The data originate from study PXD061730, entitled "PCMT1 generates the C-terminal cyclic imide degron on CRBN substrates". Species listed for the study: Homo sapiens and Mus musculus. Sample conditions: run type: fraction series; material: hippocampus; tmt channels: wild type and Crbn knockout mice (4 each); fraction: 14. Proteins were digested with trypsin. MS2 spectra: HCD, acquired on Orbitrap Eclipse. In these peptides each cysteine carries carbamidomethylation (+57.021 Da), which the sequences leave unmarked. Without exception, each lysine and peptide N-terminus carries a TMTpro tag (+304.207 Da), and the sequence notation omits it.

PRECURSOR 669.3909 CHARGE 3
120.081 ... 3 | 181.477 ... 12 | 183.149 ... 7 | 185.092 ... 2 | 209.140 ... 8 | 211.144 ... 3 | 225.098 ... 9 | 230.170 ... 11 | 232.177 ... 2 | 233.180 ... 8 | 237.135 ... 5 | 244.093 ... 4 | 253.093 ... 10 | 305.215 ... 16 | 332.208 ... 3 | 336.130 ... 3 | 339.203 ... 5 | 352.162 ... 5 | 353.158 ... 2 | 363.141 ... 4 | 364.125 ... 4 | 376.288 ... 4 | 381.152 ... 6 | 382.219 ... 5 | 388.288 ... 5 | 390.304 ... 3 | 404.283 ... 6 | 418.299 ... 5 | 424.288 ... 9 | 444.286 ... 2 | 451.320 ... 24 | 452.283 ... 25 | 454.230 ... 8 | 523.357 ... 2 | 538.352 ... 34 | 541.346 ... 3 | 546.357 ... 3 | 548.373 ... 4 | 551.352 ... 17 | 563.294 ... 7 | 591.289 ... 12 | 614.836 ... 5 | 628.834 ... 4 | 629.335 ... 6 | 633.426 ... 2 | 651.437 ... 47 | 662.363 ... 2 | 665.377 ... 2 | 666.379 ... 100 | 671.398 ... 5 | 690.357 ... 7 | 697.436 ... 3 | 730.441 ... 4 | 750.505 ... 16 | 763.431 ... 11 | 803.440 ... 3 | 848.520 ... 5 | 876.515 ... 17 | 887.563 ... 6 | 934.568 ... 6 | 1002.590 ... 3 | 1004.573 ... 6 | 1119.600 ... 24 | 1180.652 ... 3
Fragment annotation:
y1 +K 451.320
y2 +S 538.352
y3 +L 651.437
y4 +V 750.505
y5 +H 887.563
y5^2+ 444.286
y6 +D 1002.590
b1 +F 452.283
b2 +V 551.352
b3 +D 666.379
b4 +P 763.431
b5 +I 876.515
b6 +Q 1004.573
b7 +D 1119.600
b8^2+ +H 628.834
y3-H2O 633.426
a1 424.288
a2 523.357
a5 848.520
int(PI-CO) 183.149
int(HV-CO) 209.140
int(PI) 211.144
int(DH-CO) 225.098
int(HV) 237.135
int(QD) 244.093
int(DH) 253.093
int(PIQ) 339.203
int(DHV) 352.162
int(QDH) 381.152
int(DPIQ) 454.230
int(PIQDH) 591.289
int(PIQDHV) 690.357
Imm-F 120.081
intact tag 305.215
b8^2+ 13C 629.335
Assignment: FVDPIQDHVLSK (99%)
Modifications: only the fixed ones; Theoretical neutral mass: 2005.1494 Da; Mass error: +0.8 ppm; Share of listed intensity explained: 79%; Bond coverage: 11 of 11; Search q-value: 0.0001; Species: Mus musculus; Order not shown by the fragments: none